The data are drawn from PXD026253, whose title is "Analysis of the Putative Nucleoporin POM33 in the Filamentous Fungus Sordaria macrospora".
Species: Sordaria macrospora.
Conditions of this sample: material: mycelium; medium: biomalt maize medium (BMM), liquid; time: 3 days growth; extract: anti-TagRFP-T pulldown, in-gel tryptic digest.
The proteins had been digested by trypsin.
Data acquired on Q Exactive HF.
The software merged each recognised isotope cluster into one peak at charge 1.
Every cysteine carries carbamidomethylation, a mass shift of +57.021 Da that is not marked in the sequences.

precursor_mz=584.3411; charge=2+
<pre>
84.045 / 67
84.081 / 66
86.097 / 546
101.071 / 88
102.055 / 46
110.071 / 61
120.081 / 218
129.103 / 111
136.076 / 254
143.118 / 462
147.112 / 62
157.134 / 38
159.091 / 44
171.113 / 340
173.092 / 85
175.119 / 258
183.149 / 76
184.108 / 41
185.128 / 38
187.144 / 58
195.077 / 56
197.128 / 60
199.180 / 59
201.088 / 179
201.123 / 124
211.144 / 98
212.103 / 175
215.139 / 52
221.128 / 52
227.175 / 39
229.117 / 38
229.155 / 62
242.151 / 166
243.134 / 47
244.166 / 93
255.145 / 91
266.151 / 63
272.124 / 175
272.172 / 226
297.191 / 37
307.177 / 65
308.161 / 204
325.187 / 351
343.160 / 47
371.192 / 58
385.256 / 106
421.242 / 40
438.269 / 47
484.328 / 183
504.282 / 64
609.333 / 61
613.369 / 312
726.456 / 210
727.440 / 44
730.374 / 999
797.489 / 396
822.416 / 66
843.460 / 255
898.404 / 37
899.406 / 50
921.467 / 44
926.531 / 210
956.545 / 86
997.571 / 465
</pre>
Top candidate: AVAEALEVIPR 99%
PTMs: none
Theoretical neutral mass: 1166.6659 Da
Precursor mass error: +1.5 ppm
Share of listed intensity explained: 55%
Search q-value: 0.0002
Protein's organism: Sordaria macrospora
Neutral mass: 1166.668 Da
Fragment assignments:
84.045	imm E-18
86.097	imm L/I
102.055	imm E
143.118	a2
157.134	internal AL-28
171.113	b2
173.092	internal AE-28
175.119	y1
183.149	internal IP-28
185.128	internal AL
201.088	internal AE
201.123	internal EV-28
211.144	internal IP
215.139	internal LE-28
229.117	internal EV
242.151	b3
243.134	internal LE
255.145	y2-17
272.124	internal AEA
272.172	y2
371.192	b4
385.256	y3
484.328	y4
613.369	y5
726.456	y6
797.489	y7
926.531	y8
997.571	y9